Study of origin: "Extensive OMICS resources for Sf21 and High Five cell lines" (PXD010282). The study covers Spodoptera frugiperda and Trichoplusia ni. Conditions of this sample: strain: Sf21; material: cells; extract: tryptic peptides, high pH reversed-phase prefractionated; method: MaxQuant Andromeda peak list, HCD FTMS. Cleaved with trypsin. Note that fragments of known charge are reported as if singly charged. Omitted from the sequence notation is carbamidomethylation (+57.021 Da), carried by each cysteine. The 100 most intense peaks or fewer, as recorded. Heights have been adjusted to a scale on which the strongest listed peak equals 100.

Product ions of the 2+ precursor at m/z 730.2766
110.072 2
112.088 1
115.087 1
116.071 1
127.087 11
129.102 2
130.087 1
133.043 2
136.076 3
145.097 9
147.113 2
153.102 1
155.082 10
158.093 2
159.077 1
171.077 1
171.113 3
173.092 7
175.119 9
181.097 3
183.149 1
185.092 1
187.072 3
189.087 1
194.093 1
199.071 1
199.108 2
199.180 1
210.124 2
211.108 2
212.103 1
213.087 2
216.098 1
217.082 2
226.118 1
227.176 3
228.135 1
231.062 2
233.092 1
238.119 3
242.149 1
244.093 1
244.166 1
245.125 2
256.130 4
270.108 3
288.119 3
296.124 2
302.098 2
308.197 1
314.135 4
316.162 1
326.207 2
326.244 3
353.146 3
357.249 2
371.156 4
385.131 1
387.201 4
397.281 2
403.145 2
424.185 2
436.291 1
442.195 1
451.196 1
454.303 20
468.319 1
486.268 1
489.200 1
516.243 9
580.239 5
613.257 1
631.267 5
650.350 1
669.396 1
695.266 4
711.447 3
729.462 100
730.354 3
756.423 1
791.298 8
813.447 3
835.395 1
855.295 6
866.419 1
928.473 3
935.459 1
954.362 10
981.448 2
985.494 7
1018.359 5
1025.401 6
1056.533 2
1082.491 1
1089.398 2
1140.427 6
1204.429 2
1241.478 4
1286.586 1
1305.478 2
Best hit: GPTDAYCDEM[Oxidation]ER (confident, 99%)
PTMs: oxidation on M10
Calculated mass: 1458.5391 Da
Order taken from the database: G1-P2, M10-E11
Peak identities: 112.088 imm(R-NH3), 127.087 a2, 133.043 imm(C(cam)), 136.076 imm(Y), 155.082 b2, 158.093 y1-NH3, 175.119 y1, 228.135 a3, 238.119 b3-H2O, 256.130 b3, 270.108 internal TDA-H2O, 288.119 internal TDA, 296.124 internal PTD-H2O, 314.135 internal PTD, 353.146 b4-H2O, 371.156 b4, 387.201 y3-CH4SO, 424.185 b5-H2O, 442.195 b5, 451.196 y3, 516.243 y4-CH4SO, 580.239 y4, 631.267 y5-CH4SO, 695.266 y5, 791.298 y6-CH4SO, 855.295 y6, 954.362 y7-CH4SO, 1018.359 y7, 1025.401 y8-CH4SO, 1089.398 y8, 1140.427 y9-CH4SO, 1204.429 y9, 1241.478 y10-CH4SO, 1305.478 y10